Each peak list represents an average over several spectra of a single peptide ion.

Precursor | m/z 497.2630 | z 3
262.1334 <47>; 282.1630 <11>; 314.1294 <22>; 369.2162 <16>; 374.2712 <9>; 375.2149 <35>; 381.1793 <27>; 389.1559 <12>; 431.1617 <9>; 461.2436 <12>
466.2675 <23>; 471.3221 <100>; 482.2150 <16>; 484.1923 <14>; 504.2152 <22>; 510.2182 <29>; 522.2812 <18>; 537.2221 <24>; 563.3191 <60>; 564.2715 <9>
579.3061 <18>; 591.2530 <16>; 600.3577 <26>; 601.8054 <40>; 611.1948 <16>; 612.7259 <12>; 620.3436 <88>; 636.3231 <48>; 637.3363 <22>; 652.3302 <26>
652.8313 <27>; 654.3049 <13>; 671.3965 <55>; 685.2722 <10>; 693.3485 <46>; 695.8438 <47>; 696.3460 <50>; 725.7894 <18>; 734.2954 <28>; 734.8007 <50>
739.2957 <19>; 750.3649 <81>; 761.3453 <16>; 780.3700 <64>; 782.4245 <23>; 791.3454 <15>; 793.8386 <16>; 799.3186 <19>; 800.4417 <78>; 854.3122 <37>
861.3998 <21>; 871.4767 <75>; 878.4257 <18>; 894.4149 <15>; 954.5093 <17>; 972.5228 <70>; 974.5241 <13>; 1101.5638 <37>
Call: VSTTETAEAEPVKK, confident
Mods: none
Calculated monoisotopic mass: 1488.7672 Da
Explained intensity: 38%
Interpreted peaks: 374.27 y3, 471.32 y4, 600.36 y5, 601.81 y11++, 652.33 y12++, 652.83 y12++ isotope, 671.40 y6, 695.84 y13++, 696.35 y13++ isotope, 782.42 y7-H2O, 800.44 y7, 871.48 y8, 954.51 y9-H2O, 972.52 y9, 1101.56 y10

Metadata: Sample origin: Zea mays. Peptides were fragmented with CID.